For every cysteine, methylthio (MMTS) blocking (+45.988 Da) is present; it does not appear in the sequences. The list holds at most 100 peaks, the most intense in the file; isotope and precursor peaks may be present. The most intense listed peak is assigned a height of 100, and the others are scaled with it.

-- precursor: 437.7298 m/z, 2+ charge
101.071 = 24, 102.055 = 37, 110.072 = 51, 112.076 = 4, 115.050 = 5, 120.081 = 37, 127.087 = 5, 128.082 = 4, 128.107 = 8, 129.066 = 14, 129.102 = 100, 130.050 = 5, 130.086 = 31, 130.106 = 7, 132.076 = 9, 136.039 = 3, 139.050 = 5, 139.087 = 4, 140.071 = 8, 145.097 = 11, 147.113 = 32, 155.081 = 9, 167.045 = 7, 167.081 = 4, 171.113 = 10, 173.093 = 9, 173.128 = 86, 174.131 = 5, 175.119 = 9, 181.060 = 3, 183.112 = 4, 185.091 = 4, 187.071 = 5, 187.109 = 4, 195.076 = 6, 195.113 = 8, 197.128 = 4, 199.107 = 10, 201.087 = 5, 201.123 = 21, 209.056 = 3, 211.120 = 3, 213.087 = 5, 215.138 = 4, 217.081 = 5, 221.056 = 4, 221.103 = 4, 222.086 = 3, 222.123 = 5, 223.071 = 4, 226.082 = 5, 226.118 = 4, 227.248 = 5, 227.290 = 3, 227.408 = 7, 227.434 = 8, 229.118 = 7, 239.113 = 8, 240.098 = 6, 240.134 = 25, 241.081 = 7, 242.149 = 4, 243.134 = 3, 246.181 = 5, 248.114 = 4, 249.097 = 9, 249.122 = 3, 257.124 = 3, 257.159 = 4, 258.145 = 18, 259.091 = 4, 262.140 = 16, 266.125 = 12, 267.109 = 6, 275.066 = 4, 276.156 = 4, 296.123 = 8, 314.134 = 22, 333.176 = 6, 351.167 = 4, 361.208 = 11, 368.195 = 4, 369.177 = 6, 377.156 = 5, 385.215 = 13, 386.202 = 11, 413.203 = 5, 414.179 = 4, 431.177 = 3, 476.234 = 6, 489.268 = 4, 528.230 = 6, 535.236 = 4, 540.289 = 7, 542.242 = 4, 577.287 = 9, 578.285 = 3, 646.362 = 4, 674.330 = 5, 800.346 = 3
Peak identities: 129.102 y1-18, 130.086 y1-17, 130.106 y1-18 isotope, 147.113 y1, 173.128 a2, 174.131 a2 isotope, 183.112 b2-18, 201.123 b2, 262.140 y2, 296.123 int PTD-18, 314.134 int PTD, 361.208 y3, 413.203 int VPTD, 431.177 int TDVD, 476.234 y4, 528.230 int PTDVD, 577.287 y5, 578.285 y5 isotope, 674.330 y6
Rank 1: TVPTDVDK
Est. probability: 0.99
Next best: none
Monoisotopic mass: 873.4444 Da | Precursor error: +0.8 ppm | Explained intensity: 38% | Backbone bonds with an ion: 6 of 7 | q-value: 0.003 | From protein: Inorganic pyrophosphatase (PPA1, Q15181) | Protein positions: 275-282 | Neutral mass: 873.445 Da | Peptide ends: one end was not made by the enzyme | Order not fixed by the main ion series: T1-V2

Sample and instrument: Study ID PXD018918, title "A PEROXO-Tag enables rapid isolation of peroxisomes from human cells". Derived from Homo sapiens. The sample: strain: HEK293T; material: whole-cell lysate; extract: none (whole-cell digest); pool: Control-PEROXO and HA-PEROXO cells combined, high pH fractionated. Peptides were generated by digestion with trypsin. Data were collected on Q Exactive HF-X.